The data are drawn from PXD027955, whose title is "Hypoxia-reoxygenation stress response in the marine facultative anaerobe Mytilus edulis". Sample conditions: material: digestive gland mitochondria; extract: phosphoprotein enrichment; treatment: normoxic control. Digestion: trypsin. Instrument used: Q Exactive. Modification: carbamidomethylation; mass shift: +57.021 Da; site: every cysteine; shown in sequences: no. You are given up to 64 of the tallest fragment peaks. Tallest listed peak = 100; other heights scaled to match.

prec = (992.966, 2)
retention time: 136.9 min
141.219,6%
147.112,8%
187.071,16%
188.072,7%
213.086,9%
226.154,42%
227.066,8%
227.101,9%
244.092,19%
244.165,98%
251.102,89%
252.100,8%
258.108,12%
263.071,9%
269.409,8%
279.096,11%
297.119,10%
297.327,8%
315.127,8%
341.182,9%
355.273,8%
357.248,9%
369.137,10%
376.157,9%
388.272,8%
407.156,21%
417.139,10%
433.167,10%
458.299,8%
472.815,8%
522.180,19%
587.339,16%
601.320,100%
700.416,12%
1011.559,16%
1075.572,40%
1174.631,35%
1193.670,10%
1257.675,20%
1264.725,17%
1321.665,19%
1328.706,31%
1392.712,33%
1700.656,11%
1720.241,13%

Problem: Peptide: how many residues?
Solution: 17 amino acid residues.

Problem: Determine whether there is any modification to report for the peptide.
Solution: Yes. To report: oxidation on M7 and oxidation on M10.

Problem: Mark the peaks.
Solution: 147.112 y1 +K | 244.165 y2 +P | 357.248 y3 +L | 458.299 y4 +T | 587.339 y5 +E | 700.416 y6 +L | 1075.572 y9 +DM(ox)I | 1174.631 y10 +V | 1321.665 y11 +M(ox) | 1392.712 y12 +A | 279.096 b2 +DY | 407.156 b3 +Q | 522.180 b4 +D | 226.154 y2-H2O | 1257.675 y11-CH4SO | 1328.706 y12-CH4SO | 251.102 a2 | 187.071 int DA | 244.092 int QD | 258.108 int DAA | 263.071 int DM(ox) | 315.127 int QDA

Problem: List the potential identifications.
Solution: DYQDAAM(ox)VDM(ox)ILETLPK - 0.99